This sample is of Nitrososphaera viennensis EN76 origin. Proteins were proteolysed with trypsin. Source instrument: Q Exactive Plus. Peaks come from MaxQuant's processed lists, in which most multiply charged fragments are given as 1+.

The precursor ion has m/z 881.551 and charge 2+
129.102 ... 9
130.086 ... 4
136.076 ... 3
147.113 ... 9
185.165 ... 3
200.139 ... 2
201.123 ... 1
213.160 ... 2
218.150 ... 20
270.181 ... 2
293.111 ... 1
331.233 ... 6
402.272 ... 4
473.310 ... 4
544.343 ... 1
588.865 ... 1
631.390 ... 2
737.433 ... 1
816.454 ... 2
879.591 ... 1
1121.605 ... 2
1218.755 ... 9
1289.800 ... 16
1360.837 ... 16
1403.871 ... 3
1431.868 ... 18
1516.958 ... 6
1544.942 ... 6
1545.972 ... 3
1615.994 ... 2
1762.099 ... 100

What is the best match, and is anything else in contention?
VLGLNLRLPELAAAIAK (prob. 99%)

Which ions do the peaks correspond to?
147.113 → y1
218.150 → y2
331.233 → y3
402.272 → y4
473.310 → y5
544.343 → y6
213.160 → b2
270.181 → b3
879.591 → b8
1218.755 → b11
1289.800 → b12
1360.837 → b13
1431.868 → b14
1544.942 → b15
1615.994 → b16
129.102 → y1-H2O
130.086 → y1-NH3
200.139 → y2-H2O
201.123 → y2-NH3
185.165 → a2
1403.871 → a14
1516.958 → a15
1762.099 → p

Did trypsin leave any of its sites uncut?
The count is 1, after R7.

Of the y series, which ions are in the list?
y1, y2, y3, y4, y5 and y6.